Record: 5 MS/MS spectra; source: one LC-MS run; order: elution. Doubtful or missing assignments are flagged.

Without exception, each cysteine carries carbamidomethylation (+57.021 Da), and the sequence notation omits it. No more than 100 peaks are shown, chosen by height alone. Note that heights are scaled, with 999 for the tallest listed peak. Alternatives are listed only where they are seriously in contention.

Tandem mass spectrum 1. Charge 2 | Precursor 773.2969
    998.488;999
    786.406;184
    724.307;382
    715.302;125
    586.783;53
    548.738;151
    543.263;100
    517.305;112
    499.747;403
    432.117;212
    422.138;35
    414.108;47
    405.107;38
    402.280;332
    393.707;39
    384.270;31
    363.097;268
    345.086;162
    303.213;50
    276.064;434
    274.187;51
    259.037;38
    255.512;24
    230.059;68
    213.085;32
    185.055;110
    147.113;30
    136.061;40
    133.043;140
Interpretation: CDSSPDS(+79.97)AEDVRK
Match probability: 0.99
Calculated monoisotopic mass: 1544.5814 Da | Explained intensity: 88%
Fragment assignments: a1 133.043, y1 147.113, int. PD 213.085, b2 276.064, y2 303.213, b3-H2O 345.086, b3 363.097, y3-H2O 384.270, y7-H3PO4++ 393.707, y3 402.280, b4-H2O 432.117, y9-H3PO4++ 499.747, y4 517.305, y10-H3PO4++ 543.263, y9++ 548.738, y11-H3PO4++ 586.783, precursor-H3PO4++ 724.307, y7-H3PO4 786.406, y9-H3PO4 998.488

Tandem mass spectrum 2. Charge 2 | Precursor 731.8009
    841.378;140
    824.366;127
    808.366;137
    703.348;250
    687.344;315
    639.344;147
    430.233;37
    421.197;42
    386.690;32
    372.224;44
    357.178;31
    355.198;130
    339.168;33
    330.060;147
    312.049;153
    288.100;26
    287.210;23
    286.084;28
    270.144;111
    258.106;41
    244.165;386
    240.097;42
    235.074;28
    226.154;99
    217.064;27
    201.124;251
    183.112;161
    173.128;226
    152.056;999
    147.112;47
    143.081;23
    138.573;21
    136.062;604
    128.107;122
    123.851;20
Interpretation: VTSSM(+15.99)SS(+79.97)PSMQPK
Match probability: 0.60
Next best: VTSSM(+15.99)S(+79.97)SPSMQPK (prob. 0.15)
Fragment assignments for the first candidate: y1 147.112, a2 173.128, b2-H2O 183.112, b2 201.124, y2-H2O 226.154, y2 244.165, b3-H2O 270.144, y3-NH3 355.198, b4-H2O 357.178, y3 372.224, y6 687.344

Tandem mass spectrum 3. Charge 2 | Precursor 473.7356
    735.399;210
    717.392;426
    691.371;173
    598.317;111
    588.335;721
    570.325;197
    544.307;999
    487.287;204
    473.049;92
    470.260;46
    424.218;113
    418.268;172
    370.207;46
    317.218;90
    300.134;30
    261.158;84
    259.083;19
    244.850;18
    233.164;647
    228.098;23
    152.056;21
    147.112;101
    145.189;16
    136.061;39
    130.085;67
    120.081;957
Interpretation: LFTS(+79.97)TGLK
Match probability: 0.90
Next best: LFT(+79.97)STGLK (prob. 0.10)
Calculated monoisotopic mass: 945.4572 Da | Explained intensity: 58% | Protein match: A-kinase anchor protein 12 (AKAP12, Q02952)
Fragment assignments for the first candidate: Imm-F 120.081, y1-NH3 130.085, y1 147.112, a2 233.164, b2 261.158, y3 317.218, y4 418.268, y5-H3PO4 487.287, y6-H3PO4 588.335, y7-H3PO4 735.399

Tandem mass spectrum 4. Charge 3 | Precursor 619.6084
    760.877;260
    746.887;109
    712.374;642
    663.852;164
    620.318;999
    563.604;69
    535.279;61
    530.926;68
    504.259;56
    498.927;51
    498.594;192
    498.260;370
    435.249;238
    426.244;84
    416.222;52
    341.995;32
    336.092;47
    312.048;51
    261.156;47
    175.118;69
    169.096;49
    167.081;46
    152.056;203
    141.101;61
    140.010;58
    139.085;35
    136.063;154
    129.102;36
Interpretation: APS(+79.97)PSGLMS(+79.97)PSRLPGSR
Match probability: 0.75
Next best: APS(+79.97)PSGLMSPS(+79.97)RLPGSR (prob. 0.10)
Protein match: Calmodulin-regulated spectrin-associated protein 3 (CAMSAP3, Q9P1Y5)
Fragment assignments for the first candidate: a2 141.101, b2 169.096, y1 175.118, b3 336.092, y4 416.222, y8-H2O++ 426.244, y8++ 435.249, y10-H3PO4++ 535.279, y13-H3PO4++ 663.852, y14-H3PO4++ 712.374

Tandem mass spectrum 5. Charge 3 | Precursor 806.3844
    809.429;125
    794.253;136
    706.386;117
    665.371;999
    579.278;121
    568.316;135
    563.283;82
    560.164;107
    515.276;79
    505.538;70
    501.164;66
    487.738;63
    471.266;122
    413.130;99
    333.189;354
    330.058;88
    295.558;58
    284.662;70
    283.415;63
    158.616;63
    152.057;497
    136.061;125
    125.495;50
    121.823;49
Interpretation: LSLS(+79.97)PISLAESWEDGSPPPQAR
Match probability: 0.35
Next best: LSLSPISLAES(+79.97)WEDGSPPPQAR (prob. 0.10); LS(+79.97)LSPISLAESWEDGSPPPQAR (prob. 0.10)
Fragment assignments for the first candidate: y5++ 284.662, y6++ 333.189, y4 471.266, y5 568.316, y6 665.371, y8 809.429

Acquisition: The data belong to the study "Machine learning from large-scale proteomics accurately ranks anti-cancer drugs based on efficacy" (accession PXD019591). This one is from Homo sapiens. Recorded for this sample: material: cancer cell line. The digesting enzyme was trypsin. The data come from Q Exactive Plus.